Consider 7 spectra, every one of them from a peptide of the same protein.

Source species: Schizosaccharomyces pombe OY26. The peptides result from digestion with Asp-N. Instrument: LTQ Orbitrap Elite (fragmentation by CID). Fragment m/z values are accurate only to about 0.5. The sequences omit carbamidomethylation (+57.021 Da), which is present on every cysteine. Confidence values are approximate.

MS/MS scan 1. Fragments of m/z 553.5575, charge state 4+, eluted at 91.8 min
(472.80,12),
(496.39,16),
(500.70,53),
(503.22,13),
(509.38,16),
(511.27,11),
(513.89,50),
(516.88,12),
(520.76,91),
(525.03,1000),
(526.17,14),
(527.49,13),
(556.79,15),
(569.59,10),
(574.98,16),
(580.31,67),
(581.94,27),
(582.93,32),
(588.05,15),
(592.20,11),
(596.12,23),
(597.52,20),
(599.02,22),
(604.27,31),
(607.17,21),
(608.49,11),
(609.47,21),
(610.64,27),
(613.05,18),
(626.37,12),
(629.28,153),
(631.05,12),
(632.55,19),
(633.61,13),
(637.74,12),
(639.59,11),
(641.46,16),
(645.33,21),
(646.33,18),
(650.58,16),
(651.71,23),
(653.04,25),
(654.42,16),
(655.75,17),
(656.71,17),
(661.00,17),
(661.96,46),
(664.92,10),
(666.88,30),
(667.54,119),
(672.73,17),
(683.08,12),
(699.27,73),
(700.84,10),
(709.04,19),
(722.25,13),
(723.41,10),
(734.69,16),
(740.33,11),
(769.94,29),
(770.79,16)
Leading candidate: DPNFAKAYVRKAQALFMLK 0.99
Fragment annotation: 525.03 -> y9++; 581.94 -> b10++; 629.28 -> y16+++; 653.04 -> y11++; 667.54 -> y17+++; 769.94 -> y13++

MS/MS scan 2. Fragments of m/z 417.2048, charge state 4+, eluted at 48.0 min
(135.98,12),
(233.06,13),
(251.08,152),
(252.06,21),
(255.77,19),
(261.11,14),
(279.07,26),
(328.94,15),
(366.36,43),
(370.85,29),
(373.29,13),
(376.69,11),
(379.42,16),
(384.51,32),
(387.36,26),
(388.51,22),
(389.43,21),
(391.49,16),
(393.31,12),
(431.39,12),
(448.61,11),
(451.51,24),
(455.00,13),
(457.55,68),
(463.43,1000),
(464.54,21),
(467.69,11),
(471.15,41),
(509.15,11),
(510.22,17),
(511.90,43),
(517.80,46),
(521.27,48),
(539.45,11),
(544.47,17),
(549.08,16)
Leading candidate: DYYQRSLTEHRTP 0.99
Fragment annotation: 251.08 -> a2; 279.07 -> b2; 370.85 -> y6++; 463.43 -> y11+++ or b7++

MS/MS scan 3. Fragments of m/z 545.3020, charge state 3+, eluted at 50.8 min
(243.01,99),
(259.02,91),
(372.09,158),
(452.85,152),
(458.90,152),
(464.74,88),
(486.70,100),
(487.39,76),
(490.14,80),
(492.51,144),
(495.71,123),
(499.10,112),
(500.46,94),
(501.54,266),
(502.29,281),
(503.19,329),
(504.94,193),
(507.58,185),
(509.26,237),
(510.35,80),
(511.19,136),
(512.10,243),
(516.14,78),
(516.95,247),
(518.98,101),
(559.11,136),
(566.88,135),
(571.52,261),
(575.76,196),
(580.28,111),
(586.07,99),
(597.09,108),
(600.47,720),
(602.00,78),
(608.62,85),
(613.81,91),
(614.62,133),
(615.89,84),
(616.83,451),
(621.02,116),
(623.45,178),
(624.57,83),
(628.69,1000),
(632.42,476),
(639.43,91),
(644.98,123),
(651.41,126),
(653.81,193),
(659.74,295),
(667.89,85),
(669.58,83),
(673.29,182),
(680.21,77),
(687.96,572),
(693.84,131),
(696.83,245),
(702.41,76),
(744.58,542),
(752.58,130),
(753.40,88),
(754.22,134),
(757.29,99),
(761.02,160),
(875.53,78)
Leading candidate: [Acetyl]-AEELKAKGNAAFSKK 0.99
Fragment annotation: 243.01 -> b2; 372.09 -> b3; 492.51 -> b9++; 509.26 -> y4; 510.35 -> y4 isotope; 580.28 -> y5; 651.41 -> y6; 680.21 -> b13++; 744.58 -> b14++; 761.02 -> y14++

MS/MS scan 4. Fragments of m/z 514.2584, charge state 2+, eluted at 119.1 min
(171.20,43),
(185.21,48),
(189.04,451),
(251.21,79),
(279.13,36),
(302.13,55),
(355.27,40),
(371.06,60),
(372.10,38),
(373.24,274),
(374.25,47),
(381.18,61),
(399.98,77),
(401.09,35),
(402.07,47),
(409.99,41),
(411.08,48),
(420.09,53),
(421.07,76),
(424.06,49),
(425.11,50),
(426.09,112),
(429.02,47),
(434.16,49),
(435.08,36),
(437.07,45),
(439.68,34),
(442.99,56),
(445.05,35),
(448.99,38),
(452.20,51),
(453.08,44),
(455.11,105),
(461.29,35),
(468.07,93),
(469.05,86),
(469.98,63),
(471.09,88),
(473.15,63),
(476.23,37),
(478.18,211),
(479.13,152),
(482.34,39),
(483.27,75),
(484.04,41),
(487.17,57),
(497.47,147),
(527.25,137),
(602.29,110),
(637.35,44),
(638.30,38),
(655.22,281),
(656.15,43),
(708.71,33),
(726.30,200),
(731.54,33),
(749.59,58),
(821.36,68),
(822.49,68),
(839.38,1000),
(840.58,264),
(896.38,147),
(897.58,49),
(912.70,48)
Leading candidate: DYFTQAIGL 0.99
Fragment annotation: 189.04 -> y2; 279.13 -> b2; 302.13 -> y3; 373.24 -> y4; 374.25 -> y4 isotope; 426.09 -> b3; 483.27 -> y5-H2O; 527.25 -> b4; 602.29 -> y6; 655.22 -> b5; 656.15 -> b5 isotope; 726.30 -> b6; 821.36 -> b7-H2O; 839.38 -> b7; 840.58 -> b7 isotope; 896.38 -> b8

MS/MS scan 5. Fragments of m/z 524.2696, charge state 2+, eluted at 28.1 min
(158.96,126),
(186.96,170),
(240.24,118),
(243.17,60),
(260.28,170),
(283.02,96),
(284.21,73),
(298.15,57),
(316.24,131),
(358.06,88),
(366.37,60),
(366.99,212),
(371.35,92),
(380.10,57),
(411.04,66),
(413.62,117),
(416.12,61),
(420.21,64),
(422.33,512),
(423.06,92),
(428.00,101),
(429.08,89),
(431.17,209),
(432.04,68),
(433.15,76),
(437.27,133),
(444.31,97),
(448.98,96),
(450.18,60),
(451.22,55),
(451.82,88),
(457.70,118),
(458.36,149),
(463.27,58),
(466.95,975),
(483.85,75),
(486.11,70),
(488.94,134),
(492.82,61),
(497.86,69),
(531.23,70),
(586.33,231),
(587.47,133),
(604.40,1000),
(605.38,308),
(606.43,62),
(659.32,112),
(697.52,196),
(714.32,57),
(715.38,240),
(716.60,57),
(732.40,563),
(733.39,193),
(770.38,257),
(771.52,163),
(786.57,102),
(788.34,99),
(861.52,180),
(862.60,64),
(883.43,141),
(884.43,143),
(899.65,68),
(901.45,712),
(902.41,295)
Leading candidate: DAEKSKELQ 0.99
Fragment annotation: 186.96 -> b2; 243.17 -> y2-NH3; 260.28 -> y2; 298.15 -> b3-H2O; 316.24 -> b3; 366.99 -> y6++; 422.33 -> y7-H2O++; 444.31 -> b4; 466.95 -> y8++; 531.23 -> b5; 586.33 -> y5-H2O; 604.40 -> y5; 605.38 -> y5 isotope; 659.32 -> b6; 714.32 -> y6-H2O; 715.38 -> y6-NH3; 732.40 -> y6; 733.39 -> y6 isotope; 770.38 -> b7-H2O; 771.52 -> b7-H2O isotope; 788.34 -> b7; 861.52 -> y7; 862.60 -> y7 isotope; 883.43 -> b8-H2O; 884.43 -> b8-NH3; 901.45 -> b8; 902.41 -> b8 isotope

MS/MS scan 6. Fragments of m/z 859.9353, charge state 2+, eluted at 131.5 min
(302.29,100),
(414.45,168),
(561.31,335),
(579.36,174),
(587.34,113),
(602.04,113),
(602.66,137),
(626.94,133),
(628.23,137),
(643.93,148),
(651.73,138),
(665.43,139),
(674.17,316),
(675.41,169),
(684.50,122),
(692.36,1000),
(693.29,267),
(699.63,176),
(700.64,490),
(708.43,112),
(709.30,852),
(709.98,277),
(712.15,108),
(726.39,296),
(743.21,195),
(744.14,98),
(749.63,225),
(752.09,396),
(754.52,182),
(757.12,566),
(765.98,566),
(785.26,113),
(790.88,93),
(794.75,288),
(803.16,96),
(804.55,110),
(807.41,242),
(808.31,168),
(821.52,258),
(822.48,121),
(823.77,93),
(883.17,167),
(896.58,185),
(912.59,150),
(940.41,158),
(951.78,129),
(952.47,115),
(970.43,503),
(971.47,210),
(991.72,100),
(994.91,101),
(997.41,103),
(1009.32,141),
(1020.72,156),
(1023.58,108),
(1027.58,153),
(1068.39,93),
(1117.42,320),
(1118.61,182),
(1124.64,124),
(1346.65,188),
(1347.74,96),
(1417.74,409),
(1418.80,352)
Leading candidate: DYKTAIDYFTQAIGL 0.99
Fragment annotation: 302.29 -> y3; 561.31 -> b5-H2O; 579.36 -> b5; 692.36 -> b6; 693.29 -> b6 isotope; 709.30 -> b12++; 765.98 -> b13++; 807.41 -> b7; 912.59 -> y8; 952.47 -> b8-H2O; 970.43 -> b8; 971.47 -> b8 isotope; 1027.58 -> y9; 1117.42 -> b9; 1118.61 -> b9 isotope; 1346.65 -> b11; 1347.74 -> b11 isotope; 1417.74 -> b12; 1418.80 -> b12 isotope

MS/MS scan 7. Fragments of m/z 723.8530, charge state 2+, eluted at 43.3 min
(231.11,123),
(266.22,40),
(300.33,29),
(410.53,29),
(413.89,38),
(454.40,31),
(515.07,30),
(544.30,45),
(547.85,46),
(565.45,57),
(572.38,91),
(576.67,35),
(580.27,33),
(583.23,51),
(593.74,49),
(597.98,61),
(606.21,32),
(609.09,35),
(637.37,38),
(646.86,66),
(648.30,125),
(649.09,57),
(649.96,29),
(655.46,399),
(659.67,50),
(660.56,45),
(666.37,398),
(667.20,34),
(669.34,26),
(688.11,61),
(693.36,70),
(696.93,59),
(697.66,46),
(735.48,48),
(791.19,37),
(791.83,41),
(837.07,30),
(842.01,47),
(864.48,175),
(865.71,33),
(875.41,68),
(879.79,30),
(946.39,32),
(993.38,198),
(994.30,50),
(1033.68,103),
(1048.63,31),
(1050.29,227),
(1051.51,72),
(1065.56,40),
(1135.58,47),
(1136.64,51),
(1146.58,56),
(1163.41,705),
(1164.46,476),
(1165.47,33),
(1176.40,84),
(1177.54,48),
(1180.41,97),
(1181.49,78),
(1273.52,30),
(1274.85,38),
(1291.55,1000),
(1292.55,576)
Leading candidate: DAARSAYEEGLKH 0.99
Fragment annotation: 266.22 -> y2-H2O; 454.40 -> y4; 544.30 -> a6; 572.38 -> b6; 583.23 -> y5; 666.37 -> y12++; 735.48 -> b7; 864.48 -> b8; 875.41 -> y7; 946.39 -> y8; 993.38 -> b9; 994.30 -> b9 isotope; 1033.68 -> y9; 1050.29 -> b10; 1146.58 -> b11-NH3; 1163.41 -> b11; 1164.46 -> b11 isotope; 1273.52 -> b12-H2O; 1291.55 -> b12; 1292.55 -> b12 isotope

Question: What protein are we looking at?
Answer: Heat shock protein sti1 homolog (sti1, Q9USI5).

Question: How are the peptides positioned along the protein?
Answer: AEELKAKGNAAFSKK (2-16), DYKTAIDYFTQAIGL (17-31), DYFTQAIGL (23-31), DAARSAYEEGLKH (87-99), DYYQRSLTEHRTP (360-372), DAEKSKELQ (380-388), DPNFAKAYVRKAQALFMLK (463-481).

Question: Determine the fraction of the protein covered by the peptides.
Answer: The peptides cover 84 of the 591 residues, i.e. 14%.